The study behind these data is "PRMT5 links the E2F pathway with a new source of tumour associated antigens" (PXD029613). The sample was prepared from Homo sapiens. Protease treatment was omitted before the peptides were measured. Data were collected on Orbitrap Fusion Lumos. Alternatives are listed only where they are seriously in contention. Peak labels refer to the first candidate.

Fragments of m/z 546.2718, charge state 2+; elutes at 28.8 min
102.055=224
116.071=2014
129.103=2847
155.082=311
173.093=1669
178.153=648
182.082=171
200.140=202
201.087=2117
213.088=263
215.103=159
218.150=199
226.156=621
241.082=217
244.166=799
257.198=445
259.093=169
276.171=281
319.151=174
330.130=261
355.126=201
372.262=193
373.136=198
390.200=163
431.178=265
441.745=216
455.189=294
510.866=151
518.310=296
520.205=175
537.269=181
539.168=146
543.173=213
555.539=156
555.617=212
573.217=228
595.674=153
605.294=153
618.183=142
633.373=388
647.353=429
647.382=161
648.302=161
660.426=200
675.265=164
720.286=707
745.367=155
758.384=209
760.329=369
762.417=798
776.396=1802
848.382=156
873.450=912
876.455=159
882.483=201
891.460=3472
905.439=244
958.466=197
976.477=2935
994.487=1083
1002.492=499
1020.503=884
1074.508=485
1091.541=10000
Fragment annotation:
102.055  Imm-E
116.071  y1
173.093  a2
201.087  b2
226.156  y2-H2O
241.082  int(EE-H2O)
244.166  y2
257.198  int(KK)
259.093  int(EE)
276.171  int(FK)
330.130  b3
355.126  int(EEN-H2O)
372.262  y3
373.136  int(EEN)
518.310  int(NFKK)
520.205  int(EENF)
537.269  precursor-H2O 2+
573.217  b5
633.373  y5
720.286  b6
762.417  y6
848.382  b7
873.450  y7-H2O
891.460  y7
958.466  b8-H2O
976.477  b8
1002.492  y8-H2O
1020.503  y8
1091.541  precursor
Top hit: AEEENFKKP
ID confidence: almost certain, 99%
Chemical formula: C48H74N12O17; Theoretical neutral mass: 1090.5295 Da; Explained intensity: 71%; Cleavages seen: 8 of 8; Protein's organism: Homo sapiens; Residues whose order the peaks leave open: none